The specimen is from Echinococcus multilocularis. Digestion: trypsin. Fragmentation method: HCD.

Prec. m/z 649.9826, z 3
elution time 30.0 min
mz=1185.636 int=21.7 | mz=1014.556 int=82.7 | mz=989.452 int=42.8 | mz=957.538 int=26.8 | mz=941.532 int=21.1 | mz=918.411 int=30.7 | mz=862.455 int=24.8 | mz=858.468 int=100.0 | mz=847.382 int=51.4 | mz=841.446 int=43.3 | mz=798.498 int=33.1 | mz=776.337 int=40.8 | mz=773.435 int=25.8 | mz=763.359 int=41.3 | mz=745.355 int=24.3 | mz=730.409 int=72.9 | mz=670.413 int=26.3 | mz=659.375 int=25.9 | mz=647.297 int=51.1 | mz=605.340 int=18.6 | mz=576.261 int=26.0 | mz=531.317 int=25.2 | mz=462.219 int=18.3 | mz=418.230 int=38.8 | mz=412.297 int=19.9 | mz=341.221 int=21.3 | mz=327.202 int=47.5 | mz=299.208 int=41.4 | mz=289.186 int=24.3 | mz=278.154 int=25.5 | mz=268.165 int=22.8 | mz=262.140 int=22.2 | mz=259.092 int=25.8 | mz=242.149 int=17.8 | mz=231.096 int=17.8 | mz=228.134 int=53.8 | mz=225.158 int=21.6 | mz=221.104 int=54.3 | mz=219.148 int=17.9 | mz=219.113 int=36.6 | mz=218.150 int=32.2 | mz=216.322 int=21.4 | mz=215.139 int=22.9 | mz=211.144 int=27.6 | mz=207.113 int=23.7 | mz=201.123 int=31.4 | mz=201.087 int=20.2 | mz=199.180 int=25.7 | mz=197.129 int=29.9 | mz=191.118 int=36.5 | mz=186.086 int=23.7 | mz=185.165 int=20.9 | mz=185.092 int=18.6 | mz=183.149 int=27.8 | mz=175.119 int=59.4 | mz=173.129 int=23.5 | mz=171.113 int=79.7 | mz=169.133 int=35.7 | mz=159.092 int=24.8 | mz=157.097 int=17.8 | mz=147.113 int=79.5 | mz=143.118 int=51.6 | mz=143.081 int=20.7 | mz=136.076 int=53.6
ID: FASAVTDAPVAAAEANAEDK
Estimated confidence: confident, 99%
PTMs: none; Formula: C83H130N22O32; Explained intensity: 26%; Bonds covered: 11 of 19; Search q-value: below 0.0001; Neutral mass: 1946.926 Da; Residues whose order the peaks leave open: F1-A2, S3-A8, P9-V10, A17-E18
Ion assignments: y(1) at 147.113 | y(8) at 847.382 | y(6) at 647.297 | y(10) at 989.452 | b(8) at 763.359 | y(7) at 776.337 | b(2) at 219.113 | a(2) at 191.118 | y(9) at 918.411 | y(5) at 576.261 | a(3) at 278.154 | b(8)-18 at 745.355 | APV internal at 268.165 | y(2) at 262.140 | y(4) at 462.219 | VAA internal at 242.149
Probable second peptide in the scan: IGLGVQAQIEAAK (2+, m/z 649.38): b(2) at 171.113 | y(2) at 218.150 | y(3) at 289.186 | y(4) at 418.230 | y(6) at 659.375 | y(7) at 730.409 | y(8) at 858.468 | y(9) at 957.538 | y(10) at 1014.556